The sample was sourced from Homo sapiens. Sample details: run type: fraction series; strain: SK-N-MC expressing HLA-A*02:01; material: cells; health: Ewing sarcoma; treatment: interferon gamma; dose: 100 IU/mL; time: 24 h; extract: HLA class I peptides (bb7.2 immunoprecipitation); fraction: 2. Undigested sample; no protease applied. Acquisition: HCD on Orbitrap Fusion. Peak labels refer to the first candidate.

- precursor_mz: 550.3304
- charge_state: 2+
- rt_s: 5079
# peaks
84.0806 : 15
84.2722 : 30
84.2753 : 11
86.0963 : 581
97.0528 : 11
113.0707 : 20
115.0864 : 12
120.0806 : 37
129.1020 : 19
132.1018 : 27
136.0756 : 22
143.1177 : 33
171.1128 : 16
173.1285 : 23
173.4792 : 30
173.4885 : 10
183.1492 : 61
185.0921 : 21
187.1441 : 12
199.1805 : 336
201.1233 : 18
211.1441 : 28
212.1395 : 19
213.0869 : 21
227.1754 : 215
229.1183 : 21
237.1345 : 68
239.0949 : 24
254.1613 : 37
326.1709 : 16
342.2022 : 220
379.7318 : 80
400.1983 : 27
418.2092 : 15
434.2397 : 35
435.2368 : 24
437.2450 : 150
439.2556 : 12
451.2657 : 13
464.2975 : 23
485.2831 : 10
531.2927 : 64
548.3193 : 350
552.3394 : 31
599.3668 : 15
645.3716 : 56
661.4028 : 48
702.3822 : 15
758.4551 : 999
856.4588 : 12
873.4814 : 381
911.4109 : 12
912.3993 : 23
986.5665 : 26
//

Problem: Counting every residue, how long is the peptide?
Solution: It has 9 residues.

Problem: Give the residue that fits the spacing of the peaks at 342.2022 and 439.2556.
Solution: A residue mass of 97.0528, that of proline (P), matches the observed gap of 97.0534.

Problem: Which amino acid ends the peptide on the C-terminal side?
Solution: That is leucine or isoleucine (L/I).

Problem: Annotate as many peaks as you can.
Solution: imm. L/I 86.0963, y1 132.1018, imm. Y 136.0756, PL-CO internal 183.1492, DP-CO internal 185.0921, a2 199.1805, LD-CO internal 201.1233, PL internal 211.1441, DP internal 213.0869, b2 227.1754, LD internal 229.1183, PR internal 254.1613, LDP internal 326.1709, b3 342.2022, y6^2+ 379.7318, y3-NH3 434.2397, y7^2+ 437.2450, b4 439.2556, y3 451.2657, PLPR internal 464.2975, y4-NH3 531.2927, y4 548.3193, b5 552.3394, y5 661.4028, y6 758.4551, y7-NH3 856.4588, y7 873.4814, y8 986.5665

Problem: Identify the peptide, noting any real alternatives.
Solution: LLDPLPRYL
Confidence: 99%
Other contenders: -

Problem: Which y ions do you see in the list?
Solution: y1, y3, y4, y5, y6, y7 and y8.

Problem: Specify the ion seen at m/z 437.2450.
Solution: The signal at m/z 437.2450 corresponds to y7^2+, namely the last 7 residues (DPLPRYL), charge 2+.